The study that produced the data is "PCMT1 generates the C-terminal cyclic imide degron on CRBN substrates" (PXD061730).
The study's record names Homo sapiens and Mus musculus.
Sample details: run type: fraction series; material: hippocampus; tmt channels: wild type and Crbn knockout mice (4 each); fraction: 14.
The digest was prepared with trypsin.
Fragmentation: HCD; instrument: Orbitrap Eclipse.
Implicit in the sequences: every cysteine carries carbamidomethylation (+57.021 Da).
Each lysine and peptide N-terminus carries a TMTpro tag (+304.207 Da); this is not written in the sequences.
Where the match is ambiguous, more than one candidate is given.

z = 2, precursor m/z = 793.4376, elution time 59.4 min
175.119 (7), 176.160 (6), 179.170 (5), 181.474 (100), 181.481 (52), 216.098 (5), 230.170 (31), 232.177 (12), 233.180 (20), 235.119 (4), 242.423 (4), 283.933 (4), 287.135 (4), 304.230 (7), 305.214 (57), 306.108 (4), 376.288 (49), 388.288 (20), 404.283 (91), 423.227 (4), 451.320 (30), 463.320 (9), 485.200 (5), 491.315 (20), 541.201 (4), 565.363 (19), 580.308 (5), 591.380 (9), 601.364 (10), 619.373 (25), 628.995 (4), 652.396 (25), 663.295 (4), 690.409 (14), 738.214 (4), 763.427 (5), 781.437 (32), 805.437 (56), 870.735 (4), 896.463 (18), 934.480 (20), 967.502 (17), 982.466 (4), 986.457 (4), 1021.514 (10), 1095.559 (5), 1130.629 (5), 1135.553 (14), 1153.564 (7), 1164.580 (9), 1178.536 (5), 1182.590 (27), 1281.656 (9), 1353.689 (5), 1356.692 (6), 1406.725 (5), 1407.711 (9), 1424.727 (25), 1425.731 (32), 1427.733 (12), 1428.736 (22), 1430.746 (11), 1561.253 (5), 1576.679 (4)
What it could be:
#1 VSQADESNK, 0.99
Modified residues: only the fixed ones
Molecular formula: C54[13C]14H114N14[15N]4O24
Theoretical neutral mass: 1584.8604 Da
Error: +0.1 ppm
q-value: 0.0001
Protein's organism: Mus musculus
Ions assigned:
175.119 7 ?
176.160 6 ?
179.170 5 ?
181.474 100 ?
181.481 52 ?
216.098 5 int. SQ
230.170 31 ?
232.177 12 ?
233.180 20 ?
235.119 4 ?
242.423 4 ?
283.933 4 ?
287.135 4 int. SQA
304.230 7 ?
305.214 57 whole tag
306.108 4 ?
376.288 49 a1
388.288 20 ?
404.283 91 b1
423.227 4 ?
451.320 30 y1
463.320 9 a2
485.200 5 ?
491.315 20 b2
541.201 4 ?
565.363 19 y2
580.308 5 ?
591.380 9 a3
601.364 10 b3-H2O
619.373 25 b3
628.995 4 ?
652.396 25 y3
663.295 4 ?
690.409 14 b4
738.214 4 ?
763.427 5 y4-H2O
781.437 32 y4
805.437 56 b5
870.735 4 ?
896.463 18 y5
934.480 20 b6
967.502 17 y6
982.466 4 ?
986.457 4 ?
1021.514 10 b7
1095.559 5 y7
1130.629 5 ?
1135.553 14 b8
1153.564 7 ?
1164.580 9 y8-H2O
1178.536 5 ?
1182.590 27 y8
1281.656 9 ?
1353.689 5 ?
1356.692 6 ?
1406.725 5 ?
1407.711 9 ?
1424.727 25 ?
1425.731 32 ?
1427.733 12 ?
1428.736 22 ?
1430.746 11 ?
1561.253 5 ?
1576.679 4 ?